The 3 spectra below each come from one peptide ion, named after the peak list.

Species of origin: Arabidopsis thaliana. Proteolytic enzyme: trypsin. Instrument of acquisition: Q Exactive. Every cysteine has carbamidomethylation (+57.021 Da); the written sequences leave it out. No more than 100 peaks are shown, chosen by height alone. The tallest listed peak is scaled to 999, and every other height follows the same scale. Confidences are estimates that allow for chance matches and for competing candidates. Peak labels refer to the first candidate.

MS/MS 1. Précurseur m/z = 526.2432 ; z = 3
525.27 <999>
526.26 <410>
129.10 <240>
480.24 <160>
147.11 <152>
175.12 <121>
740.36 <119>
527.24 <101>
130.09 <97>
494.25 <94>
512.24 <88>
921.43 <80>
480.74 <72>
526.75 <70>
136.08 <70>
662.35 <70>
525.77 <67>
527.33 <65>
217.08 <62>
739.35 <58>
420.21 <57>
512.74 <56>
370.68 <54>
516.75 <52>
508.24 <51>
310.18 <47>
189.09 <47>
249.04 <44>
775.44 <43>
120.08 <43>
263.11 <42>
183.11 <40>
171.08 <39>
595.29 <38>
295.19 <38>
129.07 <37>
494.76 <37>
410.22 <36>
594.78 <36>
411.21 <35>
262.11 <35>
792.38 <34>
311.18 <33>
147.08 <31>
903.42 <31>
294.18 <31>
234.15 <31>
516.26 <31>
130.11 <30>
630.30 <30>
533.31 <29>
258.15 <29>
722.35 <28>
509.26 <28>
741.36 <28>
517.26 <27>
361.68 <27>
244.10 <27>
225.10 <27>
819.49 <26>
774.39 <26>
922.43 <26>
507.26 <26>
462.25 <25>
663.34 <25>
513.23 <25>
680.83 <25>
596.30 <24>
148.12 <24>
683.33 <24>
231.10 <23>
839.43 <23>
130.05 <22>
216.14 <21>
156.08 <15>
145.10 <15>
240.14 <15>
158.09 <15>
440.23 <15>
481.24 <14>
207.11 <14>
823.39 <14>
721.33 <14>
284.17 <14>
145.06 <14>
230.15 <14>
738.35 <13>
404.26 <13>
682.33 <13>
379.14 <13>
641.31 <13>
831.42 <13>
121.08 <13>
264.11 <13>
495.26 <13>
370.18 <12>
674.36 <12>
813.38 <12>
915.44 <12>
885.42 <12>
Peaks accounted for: 147.11 [y1 +K], 234.15 [y2 +S], 831.42 [y8], 594.78 [y11^2 +NEN], 630.30 [y12^2 +A], 680.83 [y13^2 +T], 738.35 [y14^2 +D], 217.08 [b2 +TD], 129.10 [y1-H2O], 130.09 [y1-NH3], 216.14 [y2-H2O], 189.09 [a2], 130.11 [y1-H2O+i], 148.12 [y1+i]
Proposed peptide: TDTANENGPKDEASK
Confidence: 0.99

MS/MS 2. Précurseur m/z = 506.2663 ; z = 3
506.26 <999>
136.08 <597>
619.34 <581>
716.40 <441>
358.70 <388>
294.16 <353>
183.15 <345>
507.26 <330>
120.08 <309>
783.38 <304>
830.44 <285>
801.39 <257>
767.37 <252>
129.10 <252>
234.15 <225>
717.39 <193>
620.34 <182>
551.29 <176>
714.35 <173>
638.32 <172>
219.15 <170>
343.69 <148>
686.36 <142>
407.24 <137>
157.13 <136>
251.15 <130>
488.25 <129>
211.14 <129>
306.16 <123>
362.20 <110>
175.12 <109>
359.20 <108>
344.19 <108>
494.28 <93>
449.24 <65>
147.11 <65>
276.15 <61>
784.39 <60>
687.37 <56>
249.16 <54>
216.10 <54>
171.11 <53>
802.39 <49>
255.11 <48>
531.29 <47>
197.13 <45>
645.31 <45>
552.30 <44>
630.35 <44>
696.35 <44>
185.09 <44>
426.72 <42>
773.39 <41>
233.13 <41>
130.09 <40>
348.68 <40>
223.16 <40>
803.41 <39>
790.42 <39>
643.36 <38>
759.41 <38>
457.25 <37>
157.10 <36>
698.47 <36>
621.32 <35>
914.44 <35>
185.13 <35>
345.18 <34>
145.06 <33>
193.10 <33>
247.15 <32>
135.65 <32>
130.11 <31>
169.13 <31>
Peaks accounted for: 147.11 [y1 +K], 234.15 [y2 +S], 362.20 [y3 +Q], 449.24 [y4 +S], 619.34 [y6 +LG], 716.40 [y7 +P], 358.70 [y7^2], 803.41 [y8 +S], 157.10 [b2 +GV], 294.16 [b3 +H], 407.24 [b4 +L], 494.28 [b5 +S], 551.29 [b6 +G], 276.15 [b6^2], 714.35 [b7 +Y], 801.39 [b8 +S], 130.09 [y1-NH3], 344.19 [y3-H2O], 345.18 [y3-NH3], 488.25 [y5-H2O], 696.35 [b7-H2O], 348.68 [b7-H2O^2], 783.38 [b8-H2O], 129.10 [a2], 686.36 [a7], 773.39 [a8], 145.06 [int. SG], 171.11 [int. LG], 183.15 [int. PL-CO], 185.09 [int. SP], 211.14 [int. PL], 216.10 [int. SQ], 223.16 [int. HL-CO], 251.15 [int. HL], 136.08 [imm. Y], 130.11 [a2+i], 359.20 [y7^2+i], 552.30 [b6+i], 687.37 [a7+i], 784.39 [b8-H2O+i], 802.39 [b8+i]
Proposed peptide: GVHLSGYSPLGSQSK
Confidence: 0.99

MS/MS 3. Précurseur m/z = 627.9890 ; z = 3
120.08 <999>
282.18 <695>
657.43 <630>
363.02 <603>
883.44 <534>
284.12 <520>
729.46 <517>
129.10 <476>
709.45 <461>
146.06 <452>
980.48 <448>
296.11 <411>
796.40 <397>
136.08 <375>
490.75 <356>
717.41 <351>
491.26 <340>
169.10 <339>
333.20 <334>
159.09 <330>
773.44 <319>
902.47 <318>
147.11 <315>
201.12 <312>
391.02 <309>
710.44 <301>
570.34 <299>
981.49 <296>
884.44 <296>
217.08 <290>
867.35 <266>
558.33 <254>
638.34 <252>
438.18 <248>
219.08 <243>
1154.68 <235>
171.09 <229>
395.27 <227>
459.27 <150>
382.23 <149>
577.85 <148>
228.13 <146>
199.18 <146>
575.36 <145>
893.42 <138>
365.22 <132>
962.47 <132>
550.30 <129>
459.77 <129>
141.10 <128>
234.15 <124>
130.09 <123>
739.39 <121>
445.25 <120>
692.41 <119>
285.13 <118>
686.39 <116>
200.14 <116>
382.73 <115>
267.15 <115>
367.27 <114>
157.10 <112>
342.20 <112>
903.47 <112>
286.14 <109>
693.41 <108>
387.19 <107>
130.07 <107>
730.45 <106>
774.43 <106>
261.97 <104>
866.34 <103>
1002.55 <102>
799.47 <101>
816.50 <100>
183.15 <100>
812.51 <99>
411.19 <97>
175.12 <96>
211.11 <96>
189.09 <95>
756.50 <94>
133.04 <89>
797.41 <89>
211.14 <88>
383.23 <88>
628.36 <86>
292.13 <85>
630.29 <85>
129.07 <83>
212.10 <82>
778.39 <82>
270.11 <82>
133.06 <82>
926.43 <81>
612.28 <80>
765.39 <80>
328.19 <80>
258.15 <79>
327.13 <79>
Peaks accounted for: 147.11 [y1 +K], 333.20 [y2 +W], 491.26 [y4 +SA], 638.34 [y5 +F], 739.39 [y6 +T], 796.40 [y7 +G], 883.44 [y8 +S], 980.48 [y9 +P], 490.75 [y9^2], 211.14 [b2 +IP], 282.18 [b3 +A], 395.27 [b4 +L], 558.33 [b5 +Y], 686.39 [b6 +Q], 902.47 [b8 +TD], 129.10 [y1-H2O], 130.09 [y1-NH3], 778.39 [y7-H2O], 962.47 [y9-H2O], 183.15 [a2], 367.27 [a4], 445.25 [int. PALY], 120.08 [imm. F], 136.08 [imm. Y], 159.09 [imm. W], 884.44 [y8+i], 903.47 [b8+i]
Proposed peptide: IPALYQTDPSGTFSAWK
Confidence: 0.99